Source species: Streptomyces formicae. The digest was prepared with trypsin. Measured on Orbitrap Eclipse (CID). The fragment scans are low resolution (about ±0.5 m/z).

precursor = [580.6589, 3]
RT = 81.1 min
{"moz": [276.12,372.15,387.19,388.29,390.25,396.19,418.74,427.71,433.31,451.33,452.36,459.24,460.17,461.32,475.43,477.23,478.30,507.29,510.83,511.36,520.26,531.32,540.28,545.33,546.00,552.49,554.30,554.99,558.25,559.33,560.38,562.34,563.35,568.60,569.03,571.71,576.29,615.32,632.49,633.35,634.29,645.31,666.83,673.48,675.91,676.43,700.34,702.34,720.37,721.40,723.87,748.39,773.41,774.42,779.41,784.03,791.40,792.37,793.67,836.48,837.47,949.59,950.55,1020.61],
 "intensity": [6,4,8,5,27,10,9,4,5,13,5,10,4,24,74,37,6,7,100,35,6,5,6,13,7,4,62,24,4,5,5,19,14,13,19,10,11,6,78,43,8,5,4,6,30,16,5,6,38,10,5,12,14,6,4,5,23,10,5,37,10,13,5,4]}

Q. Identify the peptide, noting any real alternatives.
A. [TMTpro]-VIDFGIASGVSNTR (high)

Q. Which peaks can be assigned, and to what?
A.
| m/z | ion |
|---|---|
| 276.12 | y2 |
| 390.25 | y3 |
| 477.23 | y4 |
| 576.29 | y5 |
| 633.35 | y6 |
| 720.37 | y7 |
| 791.40 | y8 |
| 396.19 | y8 2+ |
| 554.99 | y11 2+ |
| 779.41 | b4 |
| 836.48 | b5 |
| 418.74 | b5 2+ |
| 949.59 | b6 |
| 475.43 | b6 2+ |
| 1020.61 | b7 |
| 510.83 | b7 2+ |
| 554.30 | b8 2+ |
| 675.91 | b11 2+ |
| 372.15 | y3-H2O |
| 459.24 | y4-H2O |
| 558.25 | y5-H2O |
| 559.33 | y5-NH3 |
| 615.32 | y6-H2O |
| 702.34 | y7-H2O |
| 773.41 | y8-H2O |
| 387.19 | y8-H2O 2+ |
| 545.33 | b8-H2O 2+ |
| 723.87 | b12-H2O 2+ |
| 632.49 | b10 2+ or b3 |
| 478.30 | y4 M+1 |
| 634.29 | y6 M+1 |
| 721.40 | y7 M+1 |
| 774.42 | y8-H2O M+1 |
| 792.37 | y8 M+1 |
| 837.47 | b5 M+1 |
| 950.55 | b6 M+1 |